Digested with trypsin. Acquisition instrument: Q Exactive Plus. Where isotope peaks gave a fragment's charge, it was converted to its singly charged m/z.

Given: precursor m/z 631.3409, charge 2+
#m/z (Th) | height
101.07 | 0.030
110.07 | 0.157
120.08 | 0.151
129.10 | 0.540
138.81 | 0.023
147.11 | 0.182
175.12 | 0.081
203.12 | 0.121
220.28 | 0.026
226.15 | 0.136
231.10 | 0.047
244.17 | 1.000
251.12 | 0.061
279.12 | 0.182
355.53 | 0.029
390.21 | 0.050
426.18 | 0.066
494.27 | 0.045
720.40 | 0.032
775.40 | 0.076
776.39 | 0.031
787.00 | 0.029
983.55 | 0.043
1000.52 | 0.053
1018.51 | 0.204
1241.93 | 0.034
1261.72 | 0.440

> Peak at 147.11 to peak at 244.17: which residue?
The gap comes to 97.06. The residue that fits is proline (P), residue mass 97.05.

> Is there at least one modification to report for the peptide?
Nope.

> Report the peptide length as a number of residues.
It contains 10 residues.

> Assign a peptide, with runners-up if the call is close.
FMFVHLKDPK (confidence 0.99)

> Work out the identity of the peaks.
- 147.11: y1
- 244.17: y2
- 279.12: b2
- 426.18: b3
- 775.40: b6
- 1018.51: b8
- 129.10: y1-H2O
- 226.15: y2-H2O
- 720.40: y6-NH3
- 1000.52: b8-H2O
- 251.12: a2
- 494.27: internal HLKD
- 110.07: Imm-H
- 120.08: Imm-F

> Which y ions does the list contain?
y1 and y2.

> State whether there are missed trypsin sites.
Number missed: 1, directly after K7.

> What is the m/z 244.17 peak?
The peak at m/z 244.17 comes from y2, that is, the last 2 residues (PK), charge 1+.

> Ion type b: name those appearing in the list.
b2, b3, b6 and b8.